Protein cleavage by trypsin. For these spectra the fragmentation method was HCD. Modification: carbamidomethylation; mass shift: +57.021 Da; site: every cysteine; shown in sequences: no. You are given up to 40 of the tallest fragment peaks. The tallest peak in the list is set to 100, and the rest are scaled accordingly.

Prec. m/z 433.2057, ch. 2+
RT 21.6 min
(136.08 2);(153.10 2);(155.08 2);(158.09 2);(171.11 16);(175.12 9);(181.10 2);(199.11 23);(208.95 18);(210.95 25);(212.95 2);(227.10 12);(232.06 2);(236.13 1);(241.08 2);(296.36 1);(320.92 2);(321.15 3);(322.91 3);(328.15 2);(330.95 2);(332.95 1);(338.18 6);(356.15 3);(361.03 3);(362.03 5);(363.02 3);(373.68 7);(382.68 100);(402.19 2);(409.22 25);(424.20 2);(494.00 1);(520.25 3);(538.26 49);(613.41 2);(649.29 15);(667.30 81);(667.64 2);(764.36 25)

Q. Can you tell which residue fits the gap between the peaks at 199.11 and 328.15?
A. Gap: 129.04 | Match: glutamate (E) | Residue mass: 129.04

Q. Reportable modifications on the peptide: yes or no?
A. No, none to report.

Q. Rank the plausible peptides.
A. TPEEAYR - 99%

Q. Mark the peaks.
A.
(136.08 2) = Imm-Y;(153.10 2) = n/a;(155.08 2) = n/a;(158.09 2) = y1-17;(171.11 16) = a2;(175.12 9) = y1;(181.10 2) = b2-18;(199.11 23) = b2;(208.95 18) = n/a;(210.95 25) = n/a;(212.95 2) = n/a;(227.10 12) = internal PE;(232.06 2) = n/a;(236.13 1) = n/a;(241.08 2) = n/a;(296.36 1) = n/a;(320.92 2) = n/a;(321.15 3) = y2-17;(322.91 3) = n/a;(328.15 2) = b3;(330.95 2) = n/a;(332.95 1) = n/a;(338.18 6) = y2;(356.15 3) = internal PEE;(361.03 3) = n/a;(362.03 5) = n/a;(363.02 3) = n/a;(373.68 7) = y6-18^2;(382.68 100) = y6^2;(402.19 2) = n/a;(409.22 25) = y3;(424.20 2) = prec-18^2;(494.00 1) = n/a;(520.25 3) = y4-18;(538.26 49) = y4;(613.41 2) = n/a;(649.29 15) = y5-18;(667.30 81) = y5;(667.64 2) = n/a;(764.36 25) = y6

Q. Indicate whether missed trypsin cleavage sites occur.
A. Count: 0.

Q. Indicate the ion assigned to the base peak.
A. It is y6^2 at m/z 382.68: the last 6 residues (PEEAYR), charge 2+.

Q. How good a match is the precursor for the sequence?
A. Taking 433.2061 as the calculated m/z, the error equals -1.0 ppm.

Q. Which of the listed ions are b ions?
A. b2 and b3.